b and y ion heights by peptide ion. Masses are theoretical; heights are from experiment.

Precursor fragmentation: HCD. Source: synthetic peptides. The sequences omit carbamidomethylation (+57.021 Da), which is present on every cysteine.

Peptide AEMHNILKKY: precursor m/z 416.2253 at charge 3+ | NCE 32
BEGIN PEAKS
182.0812 / 36 (y1+)
201.0870 / 46 (b2+)
276.1812 / 2 (y4++)
292.1183 / 1 (b5++)
310.1761 / 100 (y2+)
332.7232 / 2 (y5++)
389.7447 / 3 (y6++)
438.2711 / 39 (y3+)
458.2742 / 81 (y7++)
469.1864 / 6 (b4+)
523.7944 / 46 (y8++)
551.3552 / 20 (y4+)
583.2293 / 14 (b5+)
588.3157 / 18 (y9++)
664.4392 / 8 (y5+)
696.3134 / 7 (b6+)
778.4822 / 22 (y6+)
809.3975 / 2 (b7+)
915.5411 / 8 (y7+)
END PEAKS

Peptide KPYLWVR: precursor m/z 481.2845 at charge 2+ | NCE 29
BEGIN PEAKS
175.1190 / 8 (y1+)
226.1550 / 7 (b2+)
274.1874 / 2 (y2+)
389.2183 / 2 (b3+)
417.2371 / 24 (y6++)
460.2667 / 10 (y3+)
573.3508 / 20 (y4+)
736.4141 / 34 (y5+)
787.4501 / 1 (b6+)
833.4669 / 100 (y6+)
END PEAKS

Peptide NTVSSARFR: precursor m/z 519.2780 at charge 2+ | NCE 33
BEGIN PEAKS
175.1190 / 56 (y1+)
216.0979 / 100 (b2+)
275.1664 / 2 (y4++)
315.1663 / 16 (b3+)
318.6824 / 5 (y5++)
322.1874 / 18 (y2+)
362.1985 / 11 (y6++)
402.1983 / 7 (b4+)
411.7327 / 33 (y7++)
462.2565 / 53 (y8++)
478.2885 / 4 (y3+)
549.3256 / 9 (y4+)
636.3576 / 19 (y5+)
716.3686 / 18 (b7+)
723.3896 / 91 (y6+)
822.4581 / 46 (y7+)
863.4370 / 12 (b8+)
923.5057 / 4 (y8+)
END PEAKS

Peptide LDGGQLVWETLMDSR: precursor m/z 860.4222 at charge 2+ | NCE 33
BEGIN PEAKS
175.1190 / 4 (y1+)
229.1183 / 6 (b2+)
262.1510 / 39 (y2+)
286.1397 / 3 (b3+)
343.1612 / 3 (b4+)
377.1779 / 7 (y3+)
426.2000 / 7 (y7++)
471.2198 / 22 (b5+)
508.2184 / 8 (y4+)
584.3038 / 10 (b6+)
621.3025 / 6 (y5+)
683.3723 / 5 (b7+)
722.3502 / 20 (y6+)
851.3928 / 26 (y7+)
869.4516 / 1 (b8+)
1037.4720 / 100 (y8+)
1136.5405 / 48 (y9+)
1249.6245 / 25 (y10+)
1377.6831 / 2 (y11+)
1434.7046 / 2 (y12+)
1491.7261 / 4 (y13+)
1606.7529 / 2 (y14+)
END PEAKS

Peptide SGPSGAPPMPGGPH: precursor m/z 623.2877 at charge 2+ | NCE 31
BEGIN PEAKS
156.0768 / 7 (y1+)
242.1135 / 5 (b3+)
253.1295 / 3 (y2+)
329.1456 / 3 (b4+)
367.1725 / 1 (y4+)
386.1670 / 3 (b5+)
395.1892 / 11 (y8++)
457.2041 / 16 (b6+)
464.2252 / 24 (y5+)
551.2609 / 8 (y12++)
554.2569 / 1 (b7+)
595.2657 / 4 (y6+)
692.3185 / 8 (y7+)
782.3502 / 2 (b9+)
789.3712 / 100 (y8+)
860.4083 / 5 (y9+)
917.4298 / 9 (y10+)
1004.4619 / 4 (y11+)
END PEAKS